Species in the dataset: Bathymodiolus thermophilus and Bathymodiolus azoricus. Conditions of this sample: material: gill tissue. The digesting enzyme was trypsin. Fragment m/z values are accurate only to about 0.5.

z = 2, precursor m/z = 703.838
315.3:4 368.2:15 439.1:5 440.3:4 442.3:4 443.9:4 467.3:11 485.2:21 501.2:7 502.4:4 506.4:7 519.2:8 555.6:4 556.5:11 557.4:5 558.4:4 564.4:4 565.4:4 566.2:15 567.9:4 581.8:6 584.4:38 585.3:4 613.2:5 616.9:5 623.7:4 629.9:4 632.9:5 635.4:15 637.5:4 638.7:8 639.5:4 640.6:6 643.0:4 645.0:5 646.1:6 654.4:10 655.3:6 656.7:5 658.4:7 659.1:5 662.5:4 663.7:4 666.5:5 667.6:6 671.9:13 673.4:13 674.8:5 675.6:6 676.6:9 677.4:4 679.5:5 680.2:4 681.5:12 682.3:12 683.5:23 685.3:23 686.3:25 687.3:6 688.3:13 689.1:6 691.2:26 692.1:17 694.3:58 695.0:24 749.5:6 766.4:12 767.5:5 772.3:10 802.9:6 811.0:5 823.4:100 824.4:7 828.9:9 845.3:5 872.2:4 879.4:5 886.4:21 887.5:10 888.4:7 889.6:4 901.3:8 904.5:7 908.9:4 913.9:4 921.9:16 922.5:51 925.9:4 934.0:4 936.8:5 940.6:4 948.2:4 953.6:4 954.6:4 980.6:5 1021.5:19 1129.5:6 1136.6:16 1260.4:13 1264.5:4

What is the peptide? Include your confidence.
AAGADVVGMEDLMK, firm

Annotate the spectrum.
368.2 b_5-H2O, 467.3 b_6-H2O, 485.2 b_6, 506.4 y_4, 566.2 b_7-H2O, 584.4 b_7, 585.3 b_7 isotope, 635.4 y_5, 694.3 precursor-H2O++, 766.4 y_6, 767.5 y_6 isotope, 772.3 b_9, 823.4 y_7, 824.4 y_7 isotope, 901.3 b_10, 904.5 y_8-H2O, 922.5 y_8, 1021.5 y_9, 1129.5 b_12, 1136.6 y_10, 1260.4 b_13

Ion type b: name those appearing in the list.
b6, b7, b9, b10, b12 and b13.